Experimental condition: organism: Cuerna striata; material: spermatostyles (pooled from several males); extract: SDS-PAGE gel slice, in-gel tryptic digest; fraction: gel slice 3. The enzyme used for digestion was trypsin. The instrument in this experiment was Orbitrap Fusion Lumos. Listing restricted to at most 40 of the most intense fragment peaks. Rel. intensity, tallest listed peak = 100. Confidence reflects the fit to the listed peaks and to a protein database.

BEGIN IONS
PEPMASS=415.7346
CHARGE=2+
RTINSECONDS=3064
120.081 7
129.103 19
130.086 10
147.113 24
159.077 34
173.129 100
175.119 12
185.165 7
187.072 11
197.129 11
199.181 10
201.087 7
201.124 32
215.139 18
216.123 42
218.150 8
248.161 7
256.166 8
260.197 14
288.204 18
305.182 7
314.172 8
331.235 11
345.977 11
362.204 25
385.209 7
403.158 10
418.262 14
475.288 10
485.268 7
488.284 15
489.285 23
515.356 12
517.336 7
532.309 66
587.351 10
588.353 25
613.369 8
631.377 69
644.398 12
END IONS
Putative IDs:
  DAEALAIK (prob. 0.99)
Modified residues: none; Formula: C36H63N9O13; Calculated monoisotopic mass: 829.4545 Da; Matched intensity: 19%; Protein match: Proteasome subunit alpha type (g.11720, A0A1B6GUW9); Residues: 188-195; Order not fixed by the main ion series: D1-A2, A4-L5
Fragment annotation: [(147.113, "y1"), (260.197, "y2"), (331.235, "y3"), (515.356, "y5"), (644.398, "y6"), (187.072, "b2"), (129.103, "y1-H2O"), (130.086, "y1-NH3"), (159.077, "a2")]
Probably co-isolated: SLVGLGGTK, charge 2, m/z 416.25; its peaks: b2 201.124, y2 248.161, y3 305.182, y4 362.204, y5 475.288, y6 532.309, y7 631.377